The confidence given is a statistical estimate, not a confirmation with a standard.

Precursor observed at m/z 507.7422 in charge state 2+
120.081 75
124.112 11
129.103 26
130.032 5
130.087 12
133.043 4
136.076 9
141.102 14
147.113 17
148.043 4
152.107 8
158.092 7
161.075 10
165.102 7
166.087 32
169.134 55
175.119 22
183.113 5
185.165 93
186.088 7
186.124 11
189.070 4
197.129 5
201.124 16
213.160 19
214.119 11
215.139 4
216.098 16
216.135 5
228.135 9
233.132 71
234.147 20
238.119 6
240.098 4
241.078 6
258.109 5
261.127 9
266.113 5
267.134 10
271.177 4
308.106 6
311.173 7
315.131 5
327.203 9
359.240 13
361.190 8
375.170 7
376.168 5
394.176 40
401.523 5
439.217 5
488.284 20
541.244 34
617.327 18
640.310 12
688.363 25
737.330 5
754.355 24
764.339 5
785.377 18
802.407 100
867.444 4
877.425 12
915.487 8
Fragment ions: 147.113 y1 +K, 234.147 y2 +S, 394.176 y3 +C(+57.02), 541.244 y4 +F, 640.310 y5 +V, 754.355 y6 +N, 867.444 y7 +I, 261.127 b2 +M(+15.99)I, 375.170 b3 +N, 129.103 y1-H2O, 130.087 y1-NH3, 216.135 y2-H2O, 376.168 y3-H2O, 737.330 y6-NH3, 197.129 b2-CH4SO, 311.173 b3-CH4SO, 233.132 a2, 327.203 int INV, 361.190 int NVF, 120.081 F immonium, 133.043 C(cam) immonium
Peptide call: M(+15.99)INVFC(+57.02)SK
Match confidence: 0.99
Other candidates: none
Modifications: oxidation on M1 and carbamidomethylation on C6 | Molecular formula: C43H71N11O13S2 | Calculated mass: 1013.4674 Da | Mass error: +2.4 ppm | Share of listed intensity explained: 38% | Cleavages seen: 7 of 7 | Neutral mass: 1013.470 Da

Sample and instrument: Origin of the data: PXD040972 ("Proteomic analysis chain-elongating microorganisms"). Recorded for this sample: organism: Clostridium kluyveri-dominated enrichment culture; material: cell pellet; medium: mineral medium. Proteins were digested with trypsin. Acquisition details: instrument Q Exactive, fragmentation HCD.